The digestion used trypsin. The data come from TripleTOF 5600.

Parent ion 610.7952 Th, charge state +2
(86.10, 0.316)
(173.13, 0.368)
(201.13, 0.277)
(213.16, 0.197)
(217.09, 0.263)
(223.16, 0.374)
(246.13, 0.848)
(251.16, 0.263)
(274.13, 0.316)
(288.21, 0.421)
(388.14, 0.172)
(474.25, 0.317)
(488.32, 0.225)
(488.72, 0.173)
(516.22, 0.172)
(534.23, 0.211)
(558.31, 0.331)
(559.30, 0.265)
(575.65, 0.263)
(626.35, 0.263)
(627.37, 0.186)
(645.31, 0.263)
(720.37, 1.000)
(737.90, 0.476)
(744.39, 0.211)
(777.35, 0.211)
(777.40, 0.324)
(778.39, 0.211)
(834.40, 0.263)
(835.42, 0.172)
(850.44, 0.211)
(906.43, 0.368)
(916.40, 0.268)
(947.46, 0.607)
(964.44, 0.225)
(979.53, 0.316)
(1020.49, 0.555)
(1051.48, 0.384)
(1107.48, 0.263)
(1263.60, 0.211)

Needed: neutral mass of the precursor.
1219.576 Da, which is the difference m/z − 1.00728 multiplied by 2.

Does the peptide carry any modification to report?
Yes - carbamidomethylation on C5.

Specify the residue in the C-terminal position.
Arginine, R.

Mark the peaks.
y2 +LR 288.21 | y4 +SL 488.32 | y6 +C(cam)E 777.40 | y7 +E 906.43 | y8 +N 1020.49 | b2 +SL 201.13 | b8-NH3 916.40 | a2 173.13 | imm(L/I) 86.10

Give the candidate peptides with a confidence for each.
1. SLNEC(cam)ESLLR | firm, 99%